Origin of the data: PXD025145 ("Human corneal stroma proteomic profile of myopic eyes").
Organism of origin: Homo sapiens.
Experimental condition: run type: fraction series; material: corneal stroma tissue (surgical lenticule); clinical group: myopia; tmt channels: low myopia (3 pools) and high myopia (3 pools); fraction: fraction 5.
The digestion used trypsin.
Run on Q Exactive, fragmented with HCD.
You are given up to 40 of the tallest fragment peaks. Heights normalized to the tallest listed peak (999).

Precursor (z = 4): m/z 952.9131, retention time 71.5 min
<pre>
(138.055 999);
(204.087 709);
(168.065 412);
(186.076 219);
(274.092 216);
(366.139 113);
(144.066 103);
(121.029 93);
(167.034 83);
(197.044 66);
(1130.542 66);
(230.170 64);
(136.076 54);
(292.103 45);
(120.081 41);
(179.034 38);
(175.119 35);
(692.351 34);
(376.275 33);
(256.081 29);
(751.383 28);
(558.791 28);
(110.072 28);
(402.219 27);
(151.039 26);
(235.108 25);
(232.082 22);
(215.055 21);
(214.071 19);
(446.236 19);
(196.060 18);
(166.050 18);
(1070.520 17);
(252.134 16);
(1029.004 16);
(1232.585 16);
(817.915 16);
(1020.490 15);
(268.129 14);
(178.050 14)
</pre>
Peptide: unknown
Measured neutral mass: 3807.623 Da